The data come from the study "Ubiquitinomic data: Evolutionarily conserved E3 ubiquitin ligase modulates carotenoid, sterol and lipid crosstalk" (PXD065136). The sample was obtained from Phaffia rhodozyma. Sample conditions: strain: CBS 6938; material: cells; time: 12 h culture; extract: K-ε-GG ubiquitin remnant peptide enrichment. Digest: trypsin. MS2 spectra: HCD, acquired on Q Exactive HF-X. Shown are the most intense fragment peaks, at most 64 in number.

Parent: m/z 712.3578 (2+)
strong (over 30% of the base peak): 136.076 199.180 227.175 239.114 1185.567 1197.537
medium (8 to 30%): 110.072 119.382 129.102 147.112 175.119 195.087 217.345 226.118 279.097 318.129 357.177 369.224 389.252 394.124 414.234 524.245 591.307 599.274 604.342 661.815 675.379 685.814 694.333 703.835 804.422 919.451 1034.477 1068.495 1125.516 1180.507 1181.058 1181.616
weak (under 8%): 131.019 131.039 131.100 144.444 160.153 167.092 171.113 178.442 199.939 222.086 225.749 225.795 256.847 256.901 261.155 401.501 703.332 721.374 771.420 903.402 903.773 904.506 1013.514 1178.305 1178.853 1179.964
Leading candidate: LIYDDEASQK[GG]K [0.90] or LIYDDEASQKK[GG] [0.10]
Elemental formula: C61H98N16O23
Mass error: +1.4 ppm
Matched intensity: 45%
Backbone bonds with an ion: 8 of 10
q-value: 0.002
From protein: 40S ribosomal protein S24 (A0A0F7SHV2)
Position in protein: 83-93
Protein's organism: Phaffia rhodozyma
Peaks accounted for (first sequence):
  129.102 y1-H2O
  136.076 imm(Y)
  147.112 y1
  199.180 a2
  227.175 b2
  279.097 int YD
  389.252 y2
  394.124 int YDD
  599.274 y9²⁺
  604.342 y4
  675.379 y5
  804.422 y6
  919.451 y7
  1034.477 y8
  1180.507 y9-NH3
  1197.537 y9